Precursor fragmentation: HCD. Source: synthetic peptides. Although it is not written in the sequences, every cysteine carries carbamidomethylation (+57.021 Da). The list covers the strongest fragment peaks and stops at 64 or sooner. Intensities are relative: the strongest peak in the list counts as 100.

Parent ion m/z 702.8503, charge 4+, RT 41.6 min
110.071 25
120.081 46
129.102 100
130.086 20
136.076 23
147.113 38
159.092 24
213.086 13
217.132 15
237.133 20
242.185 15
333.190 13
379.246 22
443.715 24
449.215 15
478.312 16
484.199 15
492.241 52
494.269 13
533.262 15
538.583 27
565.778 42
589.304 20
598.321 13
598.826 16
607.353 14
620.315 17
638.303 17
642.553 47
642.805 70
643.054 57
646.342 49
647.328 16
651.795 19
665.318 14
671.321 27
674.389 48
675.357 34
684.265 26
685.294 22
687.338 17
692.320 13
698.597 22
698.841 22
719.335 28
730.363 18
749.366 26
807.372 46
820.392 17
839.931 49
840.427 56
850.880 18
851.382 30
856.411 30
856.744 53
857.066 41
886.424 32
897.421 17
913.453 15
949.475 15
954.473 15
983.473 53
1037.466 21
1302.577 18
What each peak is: y1 +K (147.113), y2 +W (333.190), y4 +WT (620.315), y5 +E (749.366), y6 +H (886.424), y6^2 (443.715), y7 +P (983.473), y7^2 (492.241), y8^2 +F (565.778), y10 +GD (1302.577), y10^2 (651.795), y13^2 +PDV (807.372), y13^3 (538.583), y14^2 +S (850.880), y17^2 +PFE (1037.466), y21^3 (856.411), y21^4 (642.553), b2 +KI (242.185), b3 +H (379.246), b4 +V (478.312), b5 +E (607.353), b10^2 (598.321), b15^2 (839.931), b16^2 +F (913.453), b18^3 +PH (687.338), b19^3 +E (730.363), y1-H2O (129.102), y1-NH3 (130.086), y10-H2O^2 (642.805), y11-H2O^2 (692.320), precursor-NH3^4 (698.597), internal PD (213.086), internal HV (237.133), internal HVEK (494.269), immonium H (110.071), immonium F (120.081), immonium W (159.092), b10^2 isotope (598.826), b15^2 isotope (840.427), y14^2 isotope (851.382), y21^3 isotope (856.744)
Leading candidate: KIHVEKPFESPDVGDFPHEWTWK
Probability correct: 99%
Mods: none
Share of listed intensity explained: 68%
Measured neutral mass: 2807.372 Da